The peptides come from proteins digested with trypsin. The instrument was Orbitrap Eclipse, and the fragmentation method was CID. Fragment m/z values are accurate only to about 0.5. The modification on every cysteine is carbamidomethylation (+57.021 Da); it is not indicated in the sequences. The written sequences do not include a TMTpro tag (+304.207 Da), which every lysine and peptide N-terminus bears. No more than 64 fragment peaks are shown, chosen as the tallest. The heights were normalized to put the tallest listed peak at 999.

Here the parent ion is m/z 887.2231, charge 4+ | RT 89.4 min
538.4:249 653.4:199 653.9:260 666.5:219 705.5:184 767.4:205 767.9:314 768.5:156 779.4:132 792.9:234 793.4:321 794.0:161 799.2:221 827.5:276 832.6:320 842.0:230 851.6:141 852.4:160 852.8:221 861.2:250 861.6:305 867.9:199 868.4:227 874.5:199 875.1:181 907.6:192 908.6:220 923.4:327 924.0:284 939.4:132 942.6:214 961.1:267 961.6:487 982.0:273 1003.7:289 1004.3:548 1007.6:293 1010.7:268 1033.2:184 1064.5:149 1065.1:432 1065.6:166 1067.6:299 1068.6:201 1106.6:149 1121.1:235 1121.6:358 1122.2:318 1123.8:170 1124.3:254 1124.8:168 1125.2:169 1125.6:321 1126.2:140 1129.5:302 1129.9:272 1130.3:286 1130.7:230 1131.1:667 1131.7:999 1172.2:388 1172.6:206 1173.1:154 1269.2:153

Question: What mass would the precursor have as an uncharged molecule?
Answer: The m/z less the proton mass (1.00728), all multiplied by 4, is 3544.863 Da.

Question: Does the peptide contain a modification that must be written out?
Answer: No modification to report.

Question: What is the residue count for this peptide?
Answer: 24 residues long.

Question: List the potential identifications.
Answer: {"ESLAYAAGHTLDEALDKEDELQSK": "99%"}

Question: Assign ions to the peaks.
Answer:
y(2) +SK: 538.4
y(3) +Q: 666.5
y(4) +L: 779.4
y(5) +E: 908.6
y(13)++: 1065.1
y(14)++ +L: 1121.6
b(4): 705.5
b(5) +Y: 868.4
b(6) +A: 939.4
b(7) +A: 1010.7
b(8) +G: 1067.6
b(10)++ +HT: 653.4
b(12)++ +LD: 767.4
b(15)++ +EAL: 924.0
b(20)+++: 923.4
b(8) 13C: 1068.6

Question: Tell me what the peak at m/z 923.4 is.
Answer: The ion at m/z 923.4 is b(20)+++, corresponding to the first 20 residues (ESLAYAAGHTLDEALDKEDE), charge 3+.

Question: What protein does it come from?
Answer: Enoyl-CoA hydratase (KY5_5250c, A0A291QFD4), residues 218 to 241.

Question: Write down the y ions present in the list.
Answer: y2, y3, y4, y5, y13 and y14.